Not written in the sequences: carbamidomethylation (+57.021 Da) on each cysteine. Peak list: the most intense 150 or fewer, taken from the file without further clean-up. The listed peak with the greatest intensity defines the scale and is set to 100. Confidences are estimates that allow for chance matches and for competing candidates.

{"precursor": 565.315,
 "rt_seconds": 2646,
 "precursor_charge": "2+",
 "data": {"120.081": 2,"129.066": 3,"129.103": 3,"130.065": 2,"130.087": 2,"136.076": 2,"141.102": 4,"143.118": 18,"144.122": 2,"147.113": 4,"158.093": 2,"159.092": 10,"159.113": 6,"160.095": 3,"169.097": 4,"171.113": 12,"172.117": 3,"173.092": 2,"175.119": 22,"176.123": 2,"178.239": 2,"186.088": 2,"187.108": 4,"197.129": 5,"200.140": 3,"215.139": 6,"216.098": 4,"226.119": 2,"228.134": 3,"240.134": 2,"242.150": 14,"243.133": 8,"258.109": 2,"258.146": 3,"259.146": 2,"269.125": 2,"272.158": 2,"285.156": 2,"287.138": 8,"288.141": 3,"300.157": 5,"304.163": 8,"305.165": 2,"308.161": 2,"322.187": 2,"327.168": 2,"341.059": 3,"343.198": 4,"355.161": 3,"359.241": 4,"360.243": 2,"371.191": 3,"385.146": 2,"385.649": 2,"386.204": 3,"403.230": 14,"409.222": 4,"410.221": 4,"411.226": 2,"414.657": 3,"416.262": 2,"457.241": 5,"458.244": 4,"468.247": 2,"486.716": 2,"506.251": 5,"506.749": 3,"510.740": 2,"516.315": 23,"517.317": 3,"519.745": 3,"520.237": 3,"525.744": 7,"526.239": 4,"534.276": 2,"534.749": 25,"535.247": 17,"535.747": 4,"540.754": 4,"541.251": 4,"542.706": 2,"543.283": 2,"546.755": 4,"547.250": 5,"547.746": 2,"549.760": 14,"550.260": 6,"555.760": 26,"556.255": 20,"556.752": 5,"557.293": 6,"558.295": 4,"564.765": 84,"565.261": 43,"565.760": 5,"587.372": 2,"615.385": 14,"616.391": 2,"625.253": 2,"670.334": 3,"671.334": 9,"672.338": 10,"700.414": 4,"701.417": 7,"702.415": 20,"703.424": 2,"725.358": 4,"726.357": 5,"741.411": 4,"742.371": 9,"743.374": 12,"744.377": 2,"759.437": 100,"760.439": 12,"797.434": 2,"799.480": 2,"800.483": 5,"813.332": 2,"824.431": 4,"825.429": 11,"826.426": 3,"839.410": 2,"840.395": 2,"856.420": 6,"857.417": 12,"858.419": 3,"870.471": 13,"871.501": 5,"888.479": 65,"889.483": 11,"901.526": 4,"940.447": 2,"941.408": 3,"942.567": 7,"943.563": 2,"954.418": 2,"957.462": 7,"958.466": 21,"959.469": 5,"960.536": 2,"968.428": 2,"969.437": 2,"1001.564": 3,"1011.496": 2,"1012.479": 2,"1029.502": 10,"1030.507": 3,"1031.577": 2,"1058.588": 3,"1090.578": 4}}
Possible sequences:
1. AGLEGSVIVER, high, 99%
Modified residues: none; Matched intensity: 40%; Cleavages seen: 10 of 10; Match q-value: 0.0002; Measured neutral mass: 1128.615 Da; Termini: one end was not made by the enzyme
What each peak is:
mz,ion
175.119,y1+
304.163,y2+
403.230,y3+
516.315,y4+
615.385,y5+
702.415,y6+
759.437,y7+
888.479,y8+
1001.564,y9+
1058.588,y10+
129.066,b2+
242.150,b3+
371.191,b4+
158.093,y1-NH3+
287.138,y2-NH3+
386.204,y3-NH3+
343.198,y6-NH3++
870.471,y8-H2O+
143.118,int. GL-CO
159.113,int. SV-CO
169.097,int. SV-H2O
171.113,int. GL
187.108,int. SV
215.139,int. LE-CO
243.133,int. LE
300.157,int. GLE
144.122,int. GL-CO 13C
172.117,int. GL 13C
176.123,y1+ 13C
288.141,y2-NH3+ 13C
305.165,y2+ 13C
517.317,y4+ 13C
616.391,y5+ 13C
703.424,y6+ 13C
760.439,y7+ 13C
889.483,y8+ 13C

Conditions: Biological source: Moorella thermoacetica ATCC 39073. Conditions of this sample: strain: ATCC 39073. The proteins underwent trypsin digestion. The spectra come from Orbitrap Fusion Lumos, and fragmentation was by HCD.